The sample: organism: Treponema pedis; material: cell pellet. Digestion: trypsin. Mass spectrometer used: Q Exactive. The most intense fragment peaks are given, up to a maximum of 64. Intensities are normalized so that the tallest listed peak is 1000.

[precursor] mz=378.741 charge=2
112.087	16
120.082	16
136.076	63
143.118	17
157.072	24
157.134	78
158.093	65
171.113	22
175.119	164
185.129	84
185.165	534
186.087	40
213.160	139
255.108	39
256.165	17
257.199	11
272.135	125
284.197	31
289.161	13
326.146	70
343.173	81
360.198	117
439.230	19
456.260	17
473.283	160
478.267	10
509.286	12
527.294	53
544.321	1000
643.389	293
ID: IVALANR
Conf.: high, 99%
PTMs: none
Monoisotopic mass: 755.4654 Da
Explained intensity: 92%
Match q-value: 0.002
Observed mass: 755.467 Da
Order not fixed by the main ion series: none
Labelled peaks: imm(R-NH3) 112.087, int VA-CO 143.118, int AL-CO 157.134, y1-NH3 158.093, int VA 171.113, y1 175.119, int AL 185.129, a2 185.165, int AN 186.087, b2 213.160, int ALA 256.165, y2-NH3 272.135, b3 284.197, y2 289.161, y3-NH3 343.173, y3 360.198, y4-NH3 456.260, y4 473.283, y5-NH3 527.294, y5 544.321, y6 643.389